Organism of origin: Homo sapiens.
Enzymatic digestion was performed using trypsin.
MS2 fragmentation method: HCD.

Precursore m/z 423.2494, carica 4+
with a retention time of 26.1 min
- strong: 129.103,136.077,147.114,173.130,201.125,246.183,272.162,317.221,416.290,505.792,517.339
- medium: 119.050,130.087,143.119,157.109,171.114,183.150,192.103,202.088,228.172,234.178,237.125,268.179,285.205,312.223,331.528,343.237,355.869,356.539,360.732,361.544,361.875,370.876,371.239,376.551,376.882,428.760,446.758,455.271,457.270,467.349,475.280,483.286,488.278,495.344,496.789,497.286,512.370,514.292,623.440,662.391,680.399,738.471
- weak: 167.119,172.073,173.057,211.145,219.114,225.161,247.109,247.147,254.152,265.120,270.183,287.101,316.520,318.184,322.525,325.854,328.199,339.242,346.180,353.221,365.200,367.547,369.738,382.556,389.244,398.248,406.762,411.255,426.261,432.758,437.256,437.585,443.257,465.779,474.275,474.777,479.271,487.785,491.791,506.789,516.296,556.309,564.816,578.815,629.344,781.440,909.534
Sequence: RKPLKDGNTYTVAVK (confidence 99%)
Calculated monoisotopic mass: 1688.9574 Da; Mass error: +6.6 ppm; Source protein: Acetyl-coenzyme A thioesterase (ACOT12, Q8WYK0); Protein positions: 458-472; Protein's organism: Homo sapiens; Observed mass: 1688.968 Da
Marked peaks:
| m/z | ion |
|---|---|
| 517.339 | y5 |
| 136.077 | immonium Y |
| 272.162 | int. TVA |
| 317.221 | y3 |
| 129.103 | y1-18 |
| 147.114 | y1 |
| 416.290 | y4 |
| 201.125 | int. TV |
| 246.183 | y2 |
| 173.130 | int. TV-28 |
| 505.792 | b9^2+ |
| 130.087 | y1-17 |
| 495.344 | b4 |
| 285.205 | b2 |
| 467.349 | a4 |
| 497.286 | b9-17^2+ |
| 496.789 | b9-18^2+ |
| 455.271 | b8^2+ |
| 237.125 | int. TY-28 |
| 143.119 | int. VA-28 |
| 623.440 | b5 |
| 312.223 | b5^2+ |
| 171.114 | int. VA |
| 268.179 | b2-17 |
| 228.172 | y2-18 |
| 680.399 | y6 |
| 446.758 | b8-17^2+ |
| 183.150 | int. PL-28 |
| 662.391 | y6-18 |
| 738.471 | b6 |
| 360.732 | b6-18^2+ |
| 173.057 | int. DG |
| 398.248 | b7^2+ |
| 254.152 | int. TVA-18 |
| 578.815 | b10-17^2+ |
| 211.145 | int. PL |
| 369.738 | b6^2+ |
| 172.073 | int. GN |
| 389.244 | b7-18^2+ |
| 265.120 | int. TY |
| 247.109 | int. TY-18 |
| 339.242 | int. KPL |
| 270.183 | int. VAV |
| 287.101 | int. DGN |
| 909.534 | b8 |